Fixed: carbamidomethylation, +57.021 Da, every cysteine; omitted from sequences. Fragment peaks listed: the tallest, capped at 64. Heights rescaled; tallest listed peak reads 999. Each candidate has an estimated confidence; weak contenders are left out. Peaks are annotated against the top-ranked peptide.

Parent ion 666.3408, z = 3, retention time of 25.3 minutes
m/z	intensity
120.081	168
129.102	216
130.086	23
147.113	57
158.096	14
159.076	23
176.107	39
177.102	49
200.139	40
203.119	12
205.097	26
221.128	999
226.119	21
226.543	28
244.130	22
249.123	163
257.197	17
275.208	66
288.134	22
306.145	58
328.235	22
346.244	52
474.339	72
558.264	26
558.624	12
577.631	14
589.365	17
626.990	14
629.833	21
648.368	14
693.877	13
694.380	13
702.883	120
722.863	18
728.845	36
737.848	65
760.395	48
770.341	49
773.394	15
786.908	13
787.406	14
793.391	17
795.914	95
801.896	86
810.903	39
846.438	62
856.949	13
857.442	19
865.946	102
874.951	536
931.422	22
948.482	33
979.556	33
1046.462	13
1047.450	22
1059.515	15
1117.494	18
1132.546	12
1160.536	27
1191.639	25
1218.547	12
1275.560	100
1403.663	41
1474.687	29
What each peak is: 147.113: y_1 | 275.208: y_2 | 346.244: y_3 | 474.339: y_4 | 589.365: y_5 | 979.556: y_8 | 1191.639: y_10 | 702.883: y_12 2+ | 760.395: y_13 2+ | 795.914: y_14 2+ | 846.438: y_15 2+ | 874.951: y_16 2+ | 948.482: y_17 2+ | 249.123: b_2 | 306.145: b_3 | 129.102: y_1-H2O | 130.086: y_1-NH3 | 257.197: y_2-H2O | 328.235: y_3-H2O | 693.877: y_12-H2O 2+ | 786.908: y_14-H2O 2+ | 787.406: y_14-NH3 2+ | 865.946: y_16-H2O 2+ | 288.134: b_3-H2O | 221.128: a_2 | 159.076: GT internal | 177.102: FG-CO internal | 200.139: KA internal | 205.097: FG internal | 244.130: DK internal | 120.081: F immonium | 694.380: y_12-H2O 2+ isotope
What it could be:
* TFGTADGRPDYNLDKAKK (near certain, 99%)
PTMs: none
Theoretical neutral mass: 1996.0014 Da
Precursor error: -0.4 ppm
Backbone bonds with an ion: 13 of 17
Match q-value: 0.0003
From protein: ABC-type dipeptide transport system, periplasmic component (Ferpe_0409, H9UAK6)
Protein's organism: Fervidobacterium pennivorans
Measured neutral mass: 1996.001 Da

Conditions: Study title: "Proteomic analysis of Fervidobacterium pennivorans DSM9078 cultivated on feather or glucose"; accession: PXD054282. The sample was taken from Fervidobacterium pennivorans DSM 9078. Sample details: strain: DSM 9078; genome: CP003260. The protein sample was treated with trypsin for digestion. Data acquired on Orbitrap Exploris 480.